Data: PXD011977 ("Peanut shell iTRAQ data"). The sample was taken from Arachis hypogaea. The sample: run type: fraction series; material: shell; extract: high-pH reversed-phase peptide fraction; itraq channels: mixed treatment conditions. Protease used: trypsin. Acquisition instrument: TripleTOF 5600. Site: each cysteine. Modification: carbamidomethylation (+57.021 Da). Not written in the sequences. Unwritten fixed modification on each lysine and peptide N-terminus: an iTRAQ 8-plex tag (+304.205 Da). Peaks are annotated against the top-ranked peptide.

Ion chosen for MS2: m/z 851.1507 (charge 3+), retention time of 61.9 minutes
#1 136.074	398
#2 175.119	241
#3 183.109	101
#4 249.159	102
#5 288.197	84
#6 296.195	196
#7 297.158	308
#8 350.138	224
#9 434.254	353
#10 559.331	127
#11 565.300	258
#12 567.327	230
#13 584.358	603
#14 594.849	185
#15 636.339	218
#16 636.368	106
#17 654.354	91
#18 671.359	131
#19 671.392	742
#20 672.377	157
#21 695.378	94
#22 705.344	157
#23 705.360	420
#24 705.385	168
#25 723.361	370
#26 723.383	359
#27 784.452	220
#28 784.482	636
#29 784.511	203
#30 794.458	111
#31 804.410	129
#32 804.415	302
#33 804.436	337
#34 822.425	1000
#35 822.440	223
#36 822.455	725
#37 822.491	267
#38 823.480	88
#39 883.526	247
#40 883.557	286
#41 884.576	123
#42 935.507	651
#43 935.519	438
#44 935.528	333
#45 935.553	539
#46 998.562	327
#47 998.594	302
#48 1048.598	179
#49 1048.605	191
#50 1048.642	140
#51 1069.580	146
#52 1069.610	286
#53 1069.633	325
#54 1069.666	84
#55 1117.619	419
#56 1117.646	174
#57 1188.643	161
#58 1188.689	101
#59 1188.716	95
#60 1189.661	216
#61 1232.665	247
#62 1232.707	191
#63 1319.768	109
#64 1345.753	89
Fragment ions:
  175.119 y1 +R
  584.358 y5
  671.392 y6 +S
  784.482 y7 +I
  883.526 y8 +V
  998.562 y9 +D
  1069.610 y10 +A
  1232.665 y11 +Y
  1345.753 y12 +L
  434.254 b1 +E
  565.300 b2 +M
  636.339 b3 +A
  723.361 b4 +S
  822.440 b5 +V
  935.519 b6 +L
  1048.598 b7 +L
  1319.768 b10 +SAL
  567.327 y5-17
  654.354 y6-17
  705.360 b4-18
  804.415 b5-18
  1117.619 b8-18
  1188.643 b9-18
  695.378 a4
  297.158 int PAQ
  350.138 int YAD
  136.074 immonium Y
Best match: EMASVLLSALYADVISPAQIR
How sure: confident, 99%
Other possibilities: none
Mods: only the fixed ones
Monoisotopic mass: 2550.4034 Da
Bond coverage: 16 of 20
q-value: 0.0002
Neutral mass: 2550.430 Da
Stretches of unproven order: S8-A9, P17-I20